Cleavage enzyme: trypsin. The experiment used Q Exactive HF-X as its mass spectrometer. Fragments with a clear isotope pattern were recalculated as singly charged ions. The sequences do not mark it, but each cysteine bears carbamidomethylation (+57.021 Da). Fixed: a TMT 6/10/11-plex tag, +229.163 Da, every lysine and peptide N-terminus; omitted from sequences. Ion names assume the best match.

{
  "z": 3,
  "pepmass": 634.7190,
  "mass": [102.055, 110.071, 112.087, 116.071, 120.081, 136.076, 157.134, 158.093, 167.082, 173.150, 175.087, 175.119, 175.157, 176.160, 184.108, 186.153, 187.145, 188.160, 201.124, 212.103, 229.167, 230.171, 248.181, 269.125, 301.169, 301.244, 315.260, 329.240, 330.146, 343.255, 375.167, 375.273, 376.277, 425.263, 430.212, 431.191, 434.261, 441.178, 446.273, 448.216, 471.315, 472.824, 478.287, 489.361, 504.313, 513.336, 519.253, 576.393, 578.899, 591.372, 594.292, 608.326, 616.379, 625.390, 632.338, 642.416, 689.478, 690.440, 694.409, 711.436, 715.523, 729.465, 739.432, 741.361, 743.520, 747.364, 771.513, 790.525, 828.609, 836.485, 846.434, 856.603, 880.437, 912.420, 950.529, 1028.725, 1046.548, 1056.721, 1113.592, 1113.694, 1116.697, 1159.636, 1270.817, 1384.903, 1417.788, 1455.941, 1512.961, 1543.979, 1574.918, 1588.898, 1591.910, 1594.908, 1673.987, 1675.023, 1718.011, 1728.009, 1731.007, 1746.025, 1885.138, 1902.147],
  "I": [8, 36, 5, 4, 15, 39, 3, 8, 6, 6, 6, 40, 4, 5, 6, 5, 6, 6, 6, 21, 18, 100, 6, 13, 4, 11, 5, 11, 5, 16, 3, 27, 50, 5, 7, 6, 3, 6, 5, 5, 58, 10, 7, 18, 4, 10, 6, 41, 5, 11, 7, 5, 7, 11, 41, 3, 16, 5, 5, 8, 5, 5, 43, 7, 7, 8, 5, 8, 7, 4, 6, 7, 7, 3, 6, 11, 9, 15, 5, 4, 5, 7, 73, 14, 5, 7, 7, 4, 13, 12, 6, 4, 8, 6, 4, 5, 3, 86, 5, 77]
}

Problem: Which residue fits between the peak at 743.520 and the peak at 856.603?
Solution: The interval measures 113.083 and matches leucine or isoleucine (L/I), residue mass 113.084.

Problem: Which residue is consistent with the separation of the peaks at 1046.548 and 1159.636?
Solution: A difference of 113.088 is observed; it matches leucine or isoleucine (L/I), residue mass 113.084.

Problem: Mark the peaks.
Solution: y1 175.119, y4 448.216, y5 519.253, y6 632.338, y7 747.364, y8 846.434, y10 1046.548, y11 1159.636, b1 329.240, b3 743.520, b4 856.603, b6 1056.721, b8 1270.817, y1-NH3 158.093, y4-NH3 431.191, a1 301.244, a3 715.523, a4 828.609, a6 1028.725, prec 1902.147, immonium E 102.055, immonium R-NH3 112.087, tag ion 230.171

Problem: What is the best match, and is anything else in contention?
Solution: VGKLSLVDLAGSER [99%]

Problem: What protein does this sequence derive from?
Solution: Kinesin-like protein KIF13B (KIF13B, Q9NQT8), residues 246 to 259.